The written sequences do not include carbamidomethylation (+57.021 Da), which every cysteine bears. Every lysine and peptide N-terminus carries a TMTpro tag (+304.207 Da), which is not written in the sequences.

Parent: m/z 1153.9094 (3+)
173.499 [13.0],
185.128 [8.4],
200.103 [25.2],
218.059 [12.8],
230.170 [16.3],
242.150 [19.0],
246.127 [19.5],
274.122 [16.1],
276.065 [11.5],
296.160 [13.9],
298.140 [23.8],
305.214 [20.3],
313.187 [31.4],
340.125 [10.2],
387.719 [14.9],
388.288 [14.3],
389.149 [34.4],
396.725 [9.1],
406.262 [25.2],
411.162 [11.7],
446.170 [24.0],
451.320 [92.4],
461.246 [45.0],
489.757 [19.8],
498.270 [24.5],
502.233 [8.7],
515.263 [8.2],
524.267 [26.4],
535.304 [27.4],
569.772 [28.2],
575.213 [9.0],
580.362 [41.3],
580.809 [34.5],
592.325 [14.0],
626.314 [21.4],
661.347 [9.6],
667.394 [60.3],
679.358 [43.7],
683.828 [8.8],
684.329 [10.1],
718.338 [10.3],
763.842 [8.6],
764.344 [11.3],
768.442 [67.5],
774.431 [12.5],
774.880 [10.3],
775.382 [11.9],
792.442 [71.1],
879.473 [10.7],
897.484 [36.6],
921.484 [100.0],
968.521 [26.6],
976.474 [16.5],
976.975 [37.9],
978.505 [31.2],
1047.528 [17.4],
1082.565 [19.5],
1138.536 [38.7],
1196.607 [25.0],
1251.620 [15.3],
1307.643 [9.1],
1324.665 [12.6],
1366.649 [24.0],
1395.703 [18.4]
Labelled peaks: 451.32 (y1 +K); 580.36 (y2 +E); 667.39 (y3 +S); 768.44 (y4 +T); 897.48 (y5 +E); 968.52 (y6 +A); 1082.57 (y7 +N); 1196.61 (y8 +N); 1324.67 (y9 +Q); 1395.70 (y10 +A); 406.26 (b1 +T); 535.30 (b2 +E); 592.33 (b3 +G); 679.36 (b4 +S); 792.44 (b5 +L); 921.48 (b6 +E); 978.51 (b7 +G); 1138.54 (b8 +C); 1251.62 (b9 +L); 1366.65 (b10 +D); 879.47 (y5-H2O); 1307.64 (y9-NH3); 661.35 (b4-H2O); 774.43 (b5-H2O); 185.13 (int AL); 200.10 (int QA); 218.06 (int GC); 242.15 (int LQ); 246.13 (int CL-CO); 274.12 (int CL); 276.07 (int DC); 313.19 (int LQA); 389.15 (int CLD); 446.17 (int GCLD); 502.23 (int LDCL); 515.26 (int CLLQ); 305.21 (whole tag)
Candidate sequences:
#1 TEGSLEGCLDCLLQALAQNNAETSEK (confidence 0.99)
Modifications: only the fixed ones; Mass error: -2.6 ppm; Explained intensity: 69%; Cleavages seen: 20 of 25; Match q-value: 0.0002; From protein: Rap1 GTPase-GDP dissociation stimulator 1 (Rap1gds1, A0A0G2K1D2); Location: 19-44; Measured neutral mass: 3458.706 Da

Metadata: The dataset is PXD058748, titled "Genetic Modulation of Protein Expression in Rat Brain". Species sampled: Rattus norvegicus. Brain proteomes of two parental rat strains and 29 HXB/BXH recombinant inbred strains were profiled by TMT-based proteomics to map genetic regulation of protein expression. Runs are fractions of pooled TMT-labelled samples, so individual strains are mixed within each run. Experimental condition: material: whole brain. Digestion was done with trypsin. Recorded with HCD fragmentation (instrument: Orbitrap Fusion).